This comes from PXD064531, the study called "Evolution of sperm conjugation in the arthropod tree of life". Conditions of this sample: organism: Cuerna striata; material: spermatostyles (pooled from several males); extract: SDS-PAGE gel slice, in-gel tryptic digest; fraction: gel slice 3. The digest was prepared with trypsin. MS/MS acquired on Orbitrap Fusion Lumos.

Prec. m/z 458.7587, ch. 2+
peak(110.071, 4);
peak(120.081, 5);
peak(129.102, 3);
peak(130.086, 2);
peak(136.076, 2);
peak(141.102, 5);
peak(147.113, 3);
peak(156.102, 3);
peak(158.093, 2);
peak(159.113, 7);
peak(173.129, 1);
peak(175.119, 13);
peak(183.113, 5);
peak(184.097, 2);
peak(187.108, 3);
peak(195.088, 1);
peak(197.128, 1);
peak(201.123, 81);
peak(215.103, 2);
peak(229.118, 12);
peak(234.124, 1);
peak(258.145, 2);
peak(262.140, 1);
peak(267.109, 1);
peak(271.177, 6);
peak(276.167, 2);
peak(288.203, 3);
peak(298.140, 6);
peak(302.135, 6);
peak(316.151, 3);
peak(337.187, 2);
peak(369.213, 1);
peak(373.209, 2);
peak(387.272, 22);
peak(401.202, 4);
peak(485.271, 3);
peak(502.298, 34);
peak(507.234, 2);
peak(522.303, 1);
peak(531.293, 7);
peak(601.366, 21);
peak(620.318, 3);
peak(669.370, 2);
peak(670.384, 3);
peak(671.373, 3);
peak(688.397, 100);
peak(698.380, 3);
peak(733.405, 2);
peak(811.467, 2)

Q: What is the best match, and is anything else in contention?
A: DLSVDVLR (0.99)

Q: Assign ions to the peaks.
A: y1 = 175.119, y2 = 288.203, y3 = 387.272, y4 = 502.298, y5 = 601.366, y6 = 688.397, b2 = 229.118, b3 = 316.151, y1-NH3 = 158.093, y2-NH3 = 271.177, y4-NH3 = 485.271, y6-H2O = 670.384, y6-NH3 = 671.373, b3-H2O = 298.140, a2 = 201.123, int(SV-CO) = 159.113, int(SV) = 187.108, int(VD) = 215.103, int(SVD) = 302.135, int(SVDV) = 401.202

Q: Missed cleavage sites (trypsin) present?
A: Count: 0.